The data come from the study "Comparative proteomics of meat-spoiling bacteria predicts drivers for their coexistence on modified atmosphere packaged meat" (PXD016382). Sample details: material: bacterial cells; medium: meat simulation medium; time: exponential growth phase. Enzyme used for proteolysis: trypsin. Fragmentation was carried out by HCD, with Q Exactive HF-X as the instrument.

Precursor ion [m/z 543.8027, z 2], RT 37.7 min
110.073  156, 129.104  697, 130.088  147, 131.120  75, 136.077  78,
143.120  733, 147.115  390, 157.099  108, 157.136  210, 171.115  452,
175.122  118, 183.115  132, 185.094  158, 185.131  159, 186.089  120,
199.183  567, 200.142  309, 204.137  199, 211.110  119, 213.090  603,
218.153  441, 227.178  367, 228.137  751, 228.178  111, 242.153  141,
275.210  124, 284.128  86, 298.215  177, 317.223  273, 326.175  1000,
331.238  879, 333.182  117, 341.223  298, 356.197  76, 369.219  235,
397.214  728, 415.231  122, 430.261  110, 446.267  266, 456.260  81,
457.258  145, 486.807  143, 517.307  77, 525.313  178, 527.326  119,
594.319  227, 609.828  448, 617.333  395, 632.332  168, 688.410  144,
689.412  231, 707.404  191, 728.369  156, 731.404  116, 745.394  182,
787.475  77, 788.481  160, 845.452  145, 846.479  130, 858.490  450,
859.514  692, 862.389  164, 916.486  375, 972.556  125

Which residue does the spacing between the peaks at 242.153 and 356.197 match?
The match is asparagine (N): gap 114.044, residue mass 114.043.

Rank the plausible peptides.
AVANVN(+0.98)DAIAK, very strong, 98%

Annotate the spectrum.
331.238  y3
143.120  a2
129.104  y1-18
171.115  b2
218.153  y2
147.115  y1
916.486  y9
200.142  y2-18
632.332  y6
130.088  y1-17
845.452  y8
242.153  b3
731.404  y7
517.307  y5
356.197  b4